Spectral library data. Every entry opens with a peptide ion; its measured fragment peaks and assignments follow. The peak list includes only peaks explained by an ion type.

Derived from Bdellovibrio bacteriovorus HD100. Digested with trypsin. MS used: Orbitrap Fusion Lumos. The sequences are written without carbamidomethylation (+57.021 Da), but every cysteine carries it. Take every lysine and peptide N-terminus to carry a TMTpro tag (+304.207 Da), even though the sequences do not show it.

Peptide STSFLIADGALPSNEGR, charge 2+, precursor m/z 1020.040
232.140 9 y2
305.214 6 tag ion
392.245 16 b1
493.294 6 b2
580.325 15 b3
642.286 10 y6-NH3
659.310 27 y6
699.396 7 a4
727.394 23 b4
772.393 8 y7
812.478 5 a5
840.476 26 b5
900.451 100 y9
953.561 17 b6
1011.530 14 parent-NH3²⁺
1015.479 9 y10
1086.514 20 y11
1139.624 18 b8
1196.650 4 b9
1199.599 10 y12
1200.601 13 y12+i
1267.683 8 b10
1268.680 9 b10+i
1312.684 6 y13
1313.688 9 y13+i
1380.766 6 b11
1647.829 6 y16
1648.844 8 y16+i
How sure: confident